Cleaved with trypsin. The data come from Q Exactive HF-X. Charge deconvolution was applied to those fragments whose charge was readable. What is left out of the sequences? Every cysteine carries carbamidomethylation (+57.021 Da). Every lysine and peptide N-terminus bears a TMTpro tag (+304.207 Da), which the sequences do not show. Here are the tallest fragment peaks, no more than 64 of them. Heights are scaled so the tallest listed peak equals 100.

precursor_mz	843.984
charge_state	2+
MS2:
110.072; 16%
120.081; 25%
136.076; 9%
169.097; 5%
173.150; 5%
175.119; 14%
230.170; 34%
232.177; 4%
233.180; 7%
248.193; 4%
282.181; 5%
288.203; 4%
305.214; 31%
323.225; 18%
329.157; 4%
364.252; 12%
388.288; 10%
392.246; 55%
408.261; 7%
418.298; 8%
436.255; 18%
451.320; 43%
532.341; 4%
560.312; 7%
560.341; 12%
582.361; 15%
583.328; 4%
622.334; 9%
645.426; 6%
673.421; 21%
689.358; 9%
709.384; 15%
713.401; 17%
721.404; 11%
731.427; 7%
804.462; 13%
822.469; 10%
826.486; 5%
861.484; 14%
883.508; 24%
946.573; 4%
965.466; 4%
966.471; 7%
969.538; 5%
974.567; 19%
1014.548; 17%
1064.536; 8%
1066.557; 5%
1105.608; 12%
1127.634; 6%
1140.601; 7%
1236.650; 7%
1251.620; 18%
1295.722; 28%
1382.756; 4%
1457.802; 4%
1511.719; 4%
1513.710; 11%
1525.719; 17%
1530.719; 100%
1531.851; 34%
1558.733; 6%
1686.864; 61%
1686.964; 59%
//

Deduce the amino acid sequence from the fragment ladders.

The 2+ precursor at m/z 843.984 corresponds to a neutral mass of 1685.953 Da.

y ladder, starting at 19.018 for water plus a proton, read from the C-terminus:
y1 451.320: +432.302 = K(+304.21)
y2 582.361: +131.041 = M
y3 713.401: +131.040 = M
y4 826.486: +113.085 = L/I
y5 883.508: +57.022 = G
y6 1014.548: +131.040 = M
y7 1127.634: +113.086 = L/I
y9 1295.722: +168.088 = a gap that may be A + P (this step gives no order)
Mass difference, last y ion to MH+: 391.24 = S with the terminal +304.21

b series (read from the N-terminus; start 1.007, a proton):
b1 392.246: +391.239 = S with the terminal +304.21
b3 560.341: +168.095 = a gap that may be A + P (this step gives no order)
b4 673.421: +113.080 = L/I
b5 804.462: +131.041 = M
b6 861.484: +57.022 = G
b7 974.567: +113.083 = L/I
b8 1105.608: +131.041 = M
b9 1236.650: +131.042 = M
From the last b ion to the whole peptide (MH+, less water): 432.30 = K(+304.21)

These steps get as far as S<gap 168.095>LMGLMMK, leaving the gaps open. Leu and Ile weigh the same, so both are written L.

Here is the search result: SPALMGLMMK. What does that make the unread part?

PA accounts for the 168.095 gap (calc. 168.090).
Calculated mass 1685.953 Da; observed 1685.953 Da.

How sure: 0.99
Ion assignments:
- 282.181: internal PAL
- 305.214: tag ion
- 364.252: a1
- 392.246: b1
- 451.320: y1
- 532.341: a3
- 560.341: b3
- 582.361: y2
- 583.328: internal PALMGL
- 645.426: a4
- 673.421: b4
- 713.401: y3
- 804.462: b5
- 826.486: y4
- 861.484: b6
- 883.508: y5
- 946.573: a7
- 974.567: b7
- 1014.548: y6
- 1105.608: b8
- 1127.634: y7
- 1236.650: b9
- 1295.722: y9
- 1686.964: precursor